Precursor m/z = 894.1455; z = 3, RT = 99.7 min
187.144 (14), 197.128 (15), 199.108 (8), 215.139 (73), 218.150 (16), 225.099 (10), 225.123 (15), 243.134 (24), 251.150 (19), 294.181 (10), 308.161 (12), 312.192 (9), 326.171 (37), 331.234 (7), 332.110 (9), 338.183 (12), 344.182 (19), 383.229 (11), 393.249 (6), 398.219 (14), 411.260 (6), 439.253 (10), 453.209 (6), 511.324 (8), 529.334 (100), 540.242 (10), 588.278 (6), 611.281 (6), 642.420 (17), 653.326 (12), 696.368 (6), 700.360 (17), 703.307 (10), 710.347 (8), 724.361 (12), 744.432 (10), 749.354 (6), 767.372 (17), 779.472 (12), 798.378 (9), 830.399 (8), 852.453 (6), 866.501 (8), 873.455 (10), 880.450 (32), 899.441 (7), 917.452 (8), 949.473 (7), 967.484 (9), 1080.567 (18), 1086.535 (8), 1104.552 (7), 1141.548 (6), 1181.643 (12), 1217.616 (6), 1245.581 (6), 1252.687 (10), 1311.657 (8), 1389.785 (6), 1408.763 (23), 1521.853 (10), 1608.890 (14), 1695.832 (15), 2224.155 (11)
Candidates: unknown
Observed mass: 2679.415 Da

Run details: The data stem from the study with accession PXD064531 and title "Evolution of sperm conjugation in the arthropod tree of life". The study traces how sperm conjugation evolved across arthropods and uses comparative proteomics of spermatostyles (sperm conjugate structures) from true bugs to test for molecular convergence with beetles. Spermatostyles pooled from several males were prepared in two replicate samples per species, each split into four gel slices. The sample: organism: Cuerna striata; material: spermatostyles (pooled from several males); extract: SDS-PAGE gel slice, in-gel tryptic digest; fraction: gel slice 3. Protein digestion was performed with trypsin. The spectra were recorded on Orbitrap Fusion Lumos.